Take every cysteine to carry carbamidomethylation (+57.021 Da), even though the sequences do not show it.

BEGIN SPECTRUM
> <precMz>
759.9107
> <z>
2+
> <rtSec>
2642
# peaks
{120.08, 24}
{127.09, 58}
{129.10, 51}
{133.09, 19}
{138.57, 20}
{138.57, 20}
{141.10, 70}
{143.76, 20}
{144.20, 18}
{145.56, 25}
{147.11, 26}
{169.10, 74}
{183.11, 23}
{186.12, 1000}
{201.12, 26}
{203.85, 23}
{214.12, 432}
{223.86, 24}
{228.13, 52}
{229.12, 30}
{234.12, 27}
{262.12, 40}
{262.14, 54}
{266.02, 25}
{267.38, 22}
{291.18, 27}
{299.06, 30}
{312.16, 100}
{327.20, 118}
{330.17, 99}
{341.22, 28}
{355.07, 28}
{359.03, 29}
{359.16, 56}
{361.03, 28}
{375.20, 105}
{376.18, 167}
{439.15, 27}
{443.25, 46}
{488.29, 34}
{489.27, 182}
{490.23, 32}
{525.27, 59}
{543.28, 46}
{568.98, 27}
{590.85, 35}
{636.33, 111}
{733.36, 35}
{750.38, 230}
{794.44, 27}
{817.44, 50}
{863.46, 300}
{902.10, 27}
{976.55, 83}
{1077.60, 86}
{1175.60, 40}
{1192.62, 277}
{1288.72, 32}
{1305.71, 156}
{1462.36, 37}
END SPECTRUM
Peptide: NVIDTILNFINDK
Reliability: 0.99
Mods: none | Chemical formula: C68H111N17O22 | Calculated monoisotopic mass: 1517.8090 Da | Bond coverage: 11 of 12 | Observed mass: 1517.807 Da
Assigned peaks: immonium F at 120.08, y(1)-18 at 129.10, y(1) at 147.11, a(2) at 186.12, internal ID-28 at 201.12, b(2) at 214.12, internal LN at 228.13, internal ID at 229.12, internal NF-28 at 234.12, internal NF at 262.12, y(2) at 262.14, internal IDT-18 at 312.16, b(3) at 327.20, internal IDT at 330.17, internal ILN at 341.22, y(3)-17 at 359.16, internal LNF at 375.20, y(3) at 376.18, internal IDTI at 443.25, internal ILNF at 488.29, y(4) at 489.27, internal FIND at 490.23, b(5)-18 at 525.27, b(5) at 543.28, y(5) at 636.33, y(6)-17 at 733.36, y(6) at 750.38, y(7) at 863.46, y(8) at 976.55, y(9) at 1077.60, y(10)-17 at 1175.60, y(10) at 1192.62, y(11) at 1305.71

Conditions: The protease here was trypsin. Instrument = Orbitrap Fusion.